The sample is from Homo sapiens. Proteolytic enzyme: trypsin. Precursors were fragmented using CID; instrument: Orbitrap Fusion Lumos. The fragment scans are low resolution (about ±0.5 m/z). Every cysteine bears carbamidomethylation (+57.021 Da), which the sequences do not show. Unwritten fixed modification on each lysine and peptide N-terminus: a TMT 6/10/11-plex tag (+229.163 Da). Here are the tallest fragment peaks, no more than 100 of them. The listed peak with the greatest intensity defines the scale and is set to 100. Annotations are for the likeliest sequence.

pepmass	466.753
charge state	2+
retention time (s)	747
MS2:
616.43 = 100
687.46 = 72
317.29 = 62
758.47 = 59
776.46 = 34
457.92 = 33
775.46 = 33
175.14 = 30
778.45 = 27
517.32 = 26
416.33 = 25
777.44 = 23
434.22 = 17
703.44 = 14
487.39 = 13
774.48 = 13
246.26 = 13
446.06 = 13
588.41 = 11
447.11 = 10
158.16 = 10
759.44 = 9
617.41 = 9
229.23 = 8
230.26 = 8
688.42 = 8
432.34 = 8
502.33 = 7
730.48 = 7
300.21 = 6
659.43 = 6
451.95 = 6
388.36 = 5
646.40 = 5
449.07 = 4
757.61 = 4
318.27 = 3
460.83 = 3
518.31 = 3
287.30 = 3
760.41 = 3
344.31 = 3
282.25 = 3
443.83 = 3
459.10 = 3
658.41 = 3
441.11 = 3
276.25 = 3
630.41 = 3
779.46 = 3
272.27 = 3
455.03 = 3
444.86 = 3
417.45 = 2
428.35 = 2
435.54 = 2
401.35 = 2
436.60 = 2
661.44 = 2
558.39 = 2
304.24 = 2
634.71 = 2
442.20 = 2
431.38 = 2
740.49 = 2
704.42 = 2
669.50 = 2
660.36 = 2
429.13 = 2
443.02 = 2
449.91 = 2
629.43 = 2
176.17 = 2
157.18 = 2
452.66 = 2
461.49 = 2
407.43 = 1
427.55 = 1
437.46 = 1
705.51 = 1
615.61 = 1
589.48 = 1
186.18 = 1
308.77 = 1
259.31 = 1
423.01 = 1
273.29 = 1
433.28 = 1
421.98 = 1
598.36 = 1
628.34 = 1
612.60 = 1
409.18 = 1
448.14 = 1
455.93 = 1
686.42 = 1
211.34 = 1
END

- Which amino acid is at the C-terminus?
  Residue: arginine (R).

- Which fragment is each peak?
  y1 +R = 175.14 | y2 +A = 246.26 | y3 +A = 317.29 | y5 +AE = 517.32 | y6 +E = 646.40 | b1 +G = 287.30 | b2 +E = 416.33 | b3 +A = 487.39 | b4 +E = 616.43 | b5 +A = 687.46 | b6 +A = 758.47 | y1-NH3 = 158.16 | y2-NH3 = 229.23 | y3-NH3 = 300.21 | y4-H2O = 428.35 | b6-H2O = 740.49 | a2 = 388.36 | a4 = 588.41 | a5 = 659.43 | a6 = 730.48 | prec-H2O(2+) = 457.92 | b2 isotope = 417.45 | y5 isotope = 518.31 | b4 isotope = 617.41 | b5 isotope = 688.42 | b6 isotope = 759.44

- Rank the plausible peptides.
  GEAEAAR (very strong)

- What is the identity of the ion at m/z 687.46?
  That peak, m/z 687.46, is b5: the first 5 residues (GEAEA), charge 1+.

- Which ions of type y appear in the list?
  y1, y2, y3, y5 and y6.